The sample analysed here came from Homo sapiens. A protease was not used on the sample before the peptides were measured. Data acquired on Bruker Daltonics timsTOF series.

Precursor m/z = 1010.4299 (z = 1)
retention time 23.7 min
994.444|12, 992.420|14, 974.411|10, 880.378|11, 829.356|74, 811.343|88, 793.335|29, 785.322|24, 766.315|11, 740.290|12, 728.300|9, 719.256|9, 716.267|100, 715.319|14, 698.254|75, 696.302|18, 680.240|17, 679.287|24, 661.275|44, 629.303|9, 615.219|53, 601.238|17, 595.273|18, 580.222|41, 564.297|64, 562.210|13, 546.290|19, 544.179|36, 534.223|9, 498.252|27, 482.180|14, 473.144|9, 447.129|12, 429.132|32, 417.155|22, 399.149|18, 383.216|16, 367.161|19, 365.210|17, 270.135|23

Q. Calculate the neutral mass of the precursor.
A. 1009.423 Da = 1 × (m/z − 1.00728).

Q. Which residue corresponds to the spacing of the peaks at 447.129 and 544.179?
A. Gap 97.050: proline (P), residue mass 97.053.

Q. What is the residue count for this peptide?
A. 9 residues in total.

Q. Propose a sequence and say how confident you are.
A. DTDDPATLY, 0.99

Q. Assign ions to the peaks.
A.
- 399.15: DDPA internal
- 447.13: b4+
- 544.18: b5+
- 546.29: y5-H2O+
- 564.30: y5+
- 615.22: b6+
- 698.25: b7-H2O+
- 716.27: b7+
- 811.34: b8-H2O+
- 829.36: b8+
- 992.42: precursor-H2O+

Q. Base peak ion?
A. The m/z 716.267 peak is b7+, meaning the first 7 residues (DTDDPAT), charge 1+.

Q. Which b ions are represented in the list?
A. b4, b5, b6, b7 and b8.